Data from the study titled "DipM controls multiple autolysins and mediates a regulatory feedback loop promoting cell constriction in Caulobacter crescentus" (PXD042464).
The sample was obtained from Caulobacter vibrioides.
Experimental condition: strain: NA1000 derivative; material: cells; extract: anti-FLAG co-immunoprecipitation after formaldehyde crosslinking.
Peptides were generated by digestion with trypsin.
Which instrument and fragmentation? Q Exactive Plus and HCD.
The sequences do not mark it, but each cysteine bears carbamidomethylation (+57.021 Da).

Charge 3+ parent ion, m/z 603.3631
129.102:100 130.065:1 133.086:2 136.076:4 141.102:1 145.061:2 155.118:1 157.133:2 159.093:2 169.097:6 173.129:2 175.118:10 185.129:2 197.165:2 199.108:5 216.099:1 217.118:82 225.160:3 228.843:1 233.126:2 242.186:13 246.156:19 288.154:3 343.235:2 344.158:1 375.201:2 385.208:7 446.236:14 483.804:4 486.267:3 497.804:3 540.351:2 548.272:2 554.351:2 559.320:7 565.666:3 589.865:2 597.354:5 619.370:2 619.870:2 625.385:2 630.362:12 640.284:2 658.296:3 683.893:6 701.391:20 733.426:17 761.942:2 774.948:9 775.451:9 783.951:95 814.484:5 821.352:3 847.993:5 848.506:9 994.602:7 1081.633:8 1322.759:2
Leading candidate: LKTVERPAVIAAIAEAR, confident, 99%
Molecular formula: C80H142N24O23; Calculated mass: 1807.0680 Da; Error: -0.3 ppm; Explained intensity: 54%; Bonds covered: 14 of 16; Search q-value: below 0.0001; Species: Caulobacter vibrioides; Observed mass: 1807.067 Da
Annotation: 141.102 int PA-CO, 157.133 int IA-CO, 169.097 int PA, 175.118 y1, 185.129 int IA, 225.160 b2-NH3, 242.186 b2, 246.156 y2, 343.235 b3, 375.201 y3, 446.236 y4, 486.267 int TVER, 497.804 b9(2+), 554.351 b10(2+), 559.320 y5, 565.666 y16(3+), 589.865 b11(2+), 597.354 precursor-H2O(3+), 619.370 y12(2+), 619.870 y12(2+)+i, 625.385 b12(2+), 630.362 y6, 683.893 y13(2+), 701.391 y7, 733.426 y14(2+), 774.948 y15-H2O(2+), 775.451 y15-H2O(2+)+i, 783.951 y15(2+), 814.484 y8, 847.993 y16(2+), 994.602 b9, 1081.633 y11
Likely co-fragmented peptide: SGAQGWAYPAPT (2+, m/z 603.28): 145.061 b2, 216.099 b3, 217.118 y2, 288.154 y3, 344.158 b4, 385.208 y4, 548.272 y5, 658.296 b7, 821.352 b8